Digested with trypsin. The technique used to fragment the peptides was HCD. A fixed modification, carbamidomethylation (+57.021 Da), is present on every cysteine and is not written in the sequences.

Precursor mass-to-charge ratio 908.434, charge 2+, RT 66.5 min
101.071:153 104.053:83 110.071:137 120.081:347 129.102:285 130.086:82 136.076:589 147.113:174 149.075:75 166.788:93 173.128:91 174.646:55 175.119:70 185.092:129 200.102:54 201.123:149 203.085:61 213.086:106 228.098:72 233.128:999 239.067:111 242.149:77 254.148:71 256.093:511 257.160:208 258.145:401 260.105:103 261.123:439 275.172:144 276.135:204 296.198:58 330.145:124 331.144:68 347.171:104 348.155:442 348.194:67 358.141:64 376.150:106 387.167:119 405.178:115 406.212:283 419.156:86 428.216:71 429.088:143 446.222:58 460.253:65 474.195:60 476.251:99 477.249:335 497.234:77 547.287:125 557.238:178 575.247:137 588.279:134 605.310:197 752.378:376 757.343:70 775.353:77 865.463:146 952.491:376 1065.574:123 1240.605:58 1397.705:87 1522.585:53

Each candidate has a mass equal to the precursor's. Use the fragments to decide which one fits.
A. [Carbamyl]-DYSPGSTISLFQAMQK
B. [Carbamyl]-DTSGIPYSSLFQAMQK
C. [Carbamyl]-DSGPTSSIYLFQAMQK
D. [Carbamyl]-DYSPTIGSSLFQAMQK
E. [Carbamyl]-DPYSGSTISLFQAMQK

[Carbamyl]-DPYSGSTISLFQAMQK, option E. b and y ion matches: 9 for A, 8 for B, 7 for C, 8 for D and 12 for E.

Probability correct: 0.99
Fragment annotation: 147.113 is y1, 275.172 is y2, 406.212 is y3, 477.249 is y4, 605.310 is y5, 752.378 is y6, 865.463 is y7, 952.491 is y8, 1065.574 is y9, 1397.705 is y13, 256.093 is b2, 419.156 is b3, 129.102 is y1-H2O, 130.086 is y1-NH3, 257.160 is y2-H2O, 258.145 is y2-NH3, 588.279 is y5-NH3, 228.098 is a2, 173.128 is internal IS-CO, 200.102 is internal QA, 201.123 is internal IS, 203.085 is internal AM, 233.128 is internal PY-CO, 260.105 is internal MQ, 261.123 is internal PY, 276.135 is internal FQ, 330.145 is internal PYS-H2O, 331.144 is internal QAM, 347.171 is internal FQA, 348.155 is internal PYS, 348.194 is internal SLF, 405.178 is internal PYSG, 460.253 is internal LFQA, 476.251 is internal SLFQ, 101.071 is immonium Q, 104.053 is immonium M, 120.081 is immonium F, 136.076 is immonium Y